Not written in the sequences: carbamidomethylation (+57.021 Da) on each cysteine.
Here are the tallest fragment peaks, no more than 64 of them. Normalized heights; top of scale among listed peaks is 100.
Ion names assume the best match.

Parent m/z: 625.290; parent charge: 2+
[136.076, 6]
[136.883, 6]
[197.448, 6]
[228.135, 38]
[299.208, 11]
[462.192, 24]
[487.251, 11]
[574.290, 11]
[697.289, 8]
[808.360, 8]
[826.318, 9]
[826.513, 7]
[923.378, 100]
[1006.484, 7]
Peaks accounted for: 136.076 -> Imm-Y, 228.135 -> b3, 462.192 -> y7^2, 826.318 -> y6, 923.378 -> y7
Interpretation: GGLVPEYDRED [very likely]
Modifications: none | Formula: C53H80N14O21 | Calculated monoisotopic mass: 1248.5622 Da | Backbone bonds with an ion: 3 of 10 | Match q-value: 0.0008 | Taxon: Hypsibius exemplaris | Observed mass: 1248.565 Da

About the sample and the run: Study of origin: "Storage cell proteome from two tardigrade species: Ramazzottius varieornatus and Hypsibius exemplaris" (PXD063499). The study covers Ramazzottius varieornatus and Hypsibius exemplaris. Two tardigrade species with different desiccation tolerance were compared by proteomics of their isolated storage cells, aiming to identify protein differences that could explain the tolerance disparity. Storage cells were isolated from starved adult animals of each species. Experimental condition: material: storage cells; treatment: starved 48 h. Protein cleavage by trypsin. Fragment spectra were generated by HCD and measured on Orbitrap Exploris 480.